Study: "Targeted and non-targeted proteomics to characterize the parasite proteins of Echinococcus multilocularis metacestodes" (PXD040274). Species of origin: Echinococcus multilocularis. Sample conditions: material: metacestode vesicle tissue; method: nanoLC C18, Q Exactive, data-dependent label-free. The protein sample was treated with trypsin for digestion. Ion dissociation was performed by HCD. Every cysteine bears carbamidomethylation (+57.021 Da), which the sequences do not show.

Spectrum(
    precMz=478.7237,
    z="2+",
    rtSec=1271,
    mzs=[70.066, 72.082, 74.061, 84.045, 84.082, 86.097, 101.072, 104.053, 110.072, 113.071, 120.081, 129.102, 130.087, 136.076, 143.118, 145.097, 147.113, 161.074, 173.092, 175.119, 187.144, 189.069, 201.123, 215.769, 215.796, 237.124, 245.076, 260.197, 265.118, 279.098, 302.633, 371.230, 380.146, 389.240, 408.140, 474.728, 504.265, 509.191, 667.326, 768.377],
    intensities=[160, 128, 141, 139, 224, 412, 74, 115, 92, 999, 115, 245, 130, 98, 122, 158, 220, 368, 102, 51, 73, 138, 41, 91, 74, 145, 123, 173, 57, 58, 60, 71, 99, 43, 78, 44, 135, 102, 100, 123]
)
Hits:
#1 GMTYDEIK (confidence 99%)
Molecular formula: C41H65N9O15S | Mass error: +0.8 ppm | Share of listed intensity explained: 53% | From protein: Calpain A (EmuJ_000911200, A0A068Y9K5) | Protein positions: 100-107 | Observed mass: 955.433 Da | Stretches of unproven order: G1-M2
Identified fragments:
mz,ion
86.097,immonium L/I
161.074,a2
129.102,y1-H2O
84.082,immonium K-NH3
147.113,y1
260.197,y2
74.061,immonium T
84.045,immonium E-H2O
189.069,b2
504.265,y4
130.087,y1-NH3
768.377,y6
104.053,immonium M
509.191,int(TYDE)
667.326,y5
380.146,int(TYD)
136.076,immonium Y
408.140,int(YDE)
371.230,y3-H2O
389.240,y3